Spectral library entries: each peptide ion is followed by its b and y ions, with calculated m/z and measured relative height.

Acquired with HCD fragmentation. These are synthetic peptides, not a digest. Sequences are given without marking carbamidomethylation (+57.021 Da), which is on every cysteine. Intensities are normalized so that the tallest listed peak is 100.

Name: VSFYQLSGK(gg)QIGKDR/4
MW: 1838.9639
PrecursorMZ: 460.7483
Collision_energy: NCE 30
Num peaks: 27
175.119 11 y1
187.108 13 b2
238.135 1 y4 2+
290.146 6 y2
334.176 5 b3
368.204 2 y9 3+
405.898 2 y10 3+
418.241 3 y3
448.585 1 y11 3+
475.262 28 y4
479.775 11 y7 2+
497.239 6 b4
502.939 7 y12 3+
508.286 33 y8 2+
551.802 100 y9 2+
580.972 1 y14 3+
588.346 14 y5
608.344 83 y10 2+
625.298 5 b5
672.373 37 y11 2+
716.405 14 y6
753.905 49 y12 2+
827.439 1 y13 2+
958.543 1 y7
1015.564 4 y8
1102.596 8 y9
1215.680 2 y10

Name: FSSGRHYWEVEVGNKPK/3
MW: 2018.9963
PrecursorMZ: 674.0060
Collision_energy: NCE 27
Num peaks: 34
147.113 14 y1
235.108 4 b2
244.166 29 y2
336.664 4 b6 2+
418.196 12 b7 2+
435.756 6 y8 2+
486.303 4 y4
500.277 6 y9 2+
511.236 25 b8 2+
535.262 5 b5
543.325 32 y5
575.757 100 b9 2+
593.317 5 y10 2+
625.291 44 b10 2+
642.393 27 y6
672.321 14 b6
674.848 6 y11 2+
689.812 53 b11 2+
739.347 9 b12 2+
767.857 3 b13 2+
771.436 42 y7
824.879 8 b14 2+
835.385 16 b7
870.504 25 y8
888.926 18 b15 2+
893.455 25 y15 2+
936.971 18 y16 2+
937.453 16 b16 2+
999.547 18 y9
1021.464 8 b8
1150.506 7 b9
1185.626 8 y10
1378.617 6 b11
1477.686 4 b12

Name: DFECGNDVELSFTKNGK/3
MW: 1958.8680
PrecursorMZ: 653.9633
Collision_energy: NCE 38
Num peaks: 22
147.113 15 y1
204.134 30 y2
263.103 88 b2
318.177 72 y3
347.698 3 y6 2+
391.214 6 y7 2+
392.145 21 b3
446.272 50 y4
512.277 13 y9 2+
547.320 66 y5
561.811 7 y10 2+
694.388 47 y6
704.857 3 y13 2+
723.240 3 b6
781.420 100 y7
784.872 4 y14 2+
838.267 4 b7
894.504 54 y8
1023.547 62 y9
1122.615 16 y10
1237.642 9 y11
1408.707 3 y13

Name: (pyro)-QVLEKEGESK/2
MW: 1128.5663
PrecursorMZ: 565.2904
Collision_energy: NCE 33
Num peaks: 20
147.113 30 y1
211.108 6 b2
234.145 100 y2
324.192 36 b3
339.177 9 y6 2+
363.187 4 y3
403.698 12 y7 2+
420.209 37 y4
453.234 6 b4
460.240 42 y8 2+
509.774 2 y9 2+
549.251 46 y5
581.329 2 b5
677.346 49 y6
710.372 10 b6
767.393 4 b7
806.389 31 y7
896.436 7 b8
919.473 9 y8
983.468 2 b9

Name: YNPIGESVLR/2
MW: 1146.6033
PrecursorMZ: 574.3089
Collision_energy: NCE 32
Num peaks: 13
175.119 7 y1
278.114 40 b2
288.203 3 y2
375.166 4 b3
387.271 2 y3
435.756 95 y8 2+
474.303 14 y4
492.777 3 y9 2+
603.346 6 y5
660.367 100 y6
773.452 24 y7
870.504 94 y8
984.547 2 y9

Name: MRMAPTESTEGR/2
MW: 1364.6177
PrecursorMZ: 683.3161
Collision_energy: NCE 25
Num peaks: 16
175.119 14 y1
232.140 96 y2
288.149 27 b2
419.189 8 b3
438.707 10 y8 2+
490.226 15 b4
549.263 50 y5
678.305 9 y6
688.327 11 b6
817.370 37 b7
876.406 49 y8
947.443 19 y9
1005.449 10 b9
1078.483 53 y10
1134.492 100 b10
1191.513 18 b11

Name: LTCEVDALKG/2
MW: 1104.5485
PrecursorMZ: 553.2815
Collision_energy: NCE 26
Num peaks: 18
204.134 19 y2
215.139 41 b2
317.218 4 y3
375.170 3 b3
388.255 8 y4
446.216 60 y8 2+
496.740 44 y9 2+
503.282 14 y5
504.212 5 b4
515.766 1 b9 2+
602.351 20 y6
603.281 3 b5
718.308 3 b6
731.393 29 y7
789.345 8 b7
891.424 100 y8
902.429 6 b8
992.472 34 y9

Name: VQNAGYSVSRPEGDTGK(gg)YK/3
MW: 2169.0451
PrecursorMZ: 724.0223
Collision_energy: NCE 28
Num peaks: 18
228.134 24 b2
310.176 3 y2
342.177 7 b3
413.214 5 b4
632.818 2 y10 2+
633.299 2 b6
676.334 6 y11 2+
710.383 5 y5
725.868 6 y12 2+
769.384 21 y13 2+
850.916 12 y14 2+
879.426 47 y15 2+
882.432 2 y7
906.432 1 b9
914.945 25 y16 2+
971.966 100 y17 2+
1035.996 4 y18 2+
1108.527 3 y9